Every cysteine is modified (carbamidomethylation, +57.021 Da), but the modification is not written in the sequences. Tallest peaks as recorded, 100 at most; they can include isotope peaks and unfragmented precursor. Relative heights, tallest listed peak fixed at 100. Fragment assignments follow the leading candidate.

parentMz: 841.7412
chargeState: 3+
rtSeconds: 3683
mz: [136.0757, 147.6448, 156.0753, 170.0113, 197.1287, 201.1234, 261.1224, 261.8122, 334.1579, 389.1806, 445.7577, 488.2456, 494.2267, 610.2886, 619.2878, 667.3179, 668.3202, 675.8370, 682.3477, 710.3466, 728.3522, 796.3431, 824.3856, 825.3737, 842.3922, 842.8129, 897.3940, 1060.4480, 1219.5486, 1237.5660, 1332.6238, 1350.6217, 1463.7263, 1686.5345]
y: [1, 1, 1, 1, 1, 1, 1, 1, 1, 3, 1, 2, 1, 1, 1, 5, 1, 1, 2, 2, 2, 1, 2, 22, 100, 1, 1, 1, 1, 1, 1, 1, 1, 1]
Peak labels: 156.0753: y1 +H, 667.3179: y7, 334.1579: y7²⁺, 796.3431: y8 +E, 897.3940: y9 +T, 1060.4480: y10 +Y, 201.1234: b2 +LS, 1237.5660: b12, 619.2878: b12²⁺, 675.8370: b13²⁺ +L, 1463.7263: b14 +L, 389.1806: b8-NH3²⁺, 1219.5486: b12-H2O, 610.2886: b12-H2O²⁺, 1332.6238: b13-H2O, 494.2267: int HQDI, 136.0757: imm Y, 668.3202: y7+i
Possible identities:
* LSGVQDGHQDISLLYTEPGAGQTH	strong
Monoisotopic mass: 2522.2037 Da; Mass error: -0.8 ppm; Matched intensity: 13%; Bond coverage: 8 of 23; Protein: Collagen alpha-1(XVIII) chain (COL18A1, P39060); Residues the ladder does not order: L1-S2, G3-S12, P18-T23

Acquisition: Species sampled: Homo sapiens. Recorded for this sample: material: laser-microdissected kidney biopsy tissue (FFPE); clinical group: idiopathic nephrotic syndrome. Proteins were digested with trypsin. Peptides were fragmented with HCD and the spectra were recorded on Orbitrap Exploris 480.